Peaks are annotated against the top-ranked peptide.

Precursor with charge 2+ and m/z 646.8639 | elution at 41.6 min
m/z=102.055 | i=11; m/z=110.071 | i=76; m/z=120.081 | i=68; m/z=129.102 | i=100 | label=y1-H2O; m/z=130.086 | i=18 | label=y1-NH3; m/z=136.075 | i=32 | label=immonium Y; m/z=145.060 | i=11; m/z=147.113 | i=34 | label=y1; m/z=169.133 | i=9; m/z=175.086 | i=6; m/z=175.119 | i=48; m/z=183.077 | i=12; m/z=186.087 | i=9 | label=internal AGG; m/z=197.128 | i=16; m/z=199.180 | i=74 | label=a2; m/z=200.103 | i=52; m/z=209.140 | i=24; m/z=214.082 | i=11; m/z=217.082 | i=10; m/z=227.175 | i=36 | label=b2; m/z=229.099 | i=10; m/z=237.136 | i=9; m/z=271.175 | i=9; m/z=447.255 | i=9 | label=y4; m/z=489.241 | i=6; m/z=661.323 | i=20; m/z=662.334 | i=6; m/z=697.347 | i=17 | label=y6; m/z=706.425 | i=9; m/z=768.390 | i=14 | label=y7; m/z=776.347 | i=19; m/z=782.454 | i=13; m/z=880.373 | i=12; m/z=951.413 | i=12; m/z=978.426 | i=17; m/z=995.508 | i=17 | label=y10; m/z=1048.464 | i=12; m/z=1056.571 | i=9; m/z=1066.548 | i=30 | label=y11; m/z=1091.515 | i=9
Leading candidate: LLAGGLASYKGDK
Certainty: 0.99
Modifications: none
Bonds covered: 6 of 12
Measured neutral mass: 1291.713 Da
Stretches of unproven order: G4-L6, S8-Y9, K10-D12

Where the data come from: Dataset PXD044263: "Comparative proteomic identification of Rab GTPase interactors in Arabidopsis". Taxon: Arabidopsis thaliana. Sample conditions: strain: Col-0; material: roots; treatment: naphthyl acetic acid; dose: 5 µM; time: 3 days after treatment (17 days growth); medium: 0.3x Murashige and Skoog, 1% sucrose, liquid; extract: anti-GFP co-immunoprecipitation of crosslinked microsomes. Protease used: trypsin. Run on Q Exactive.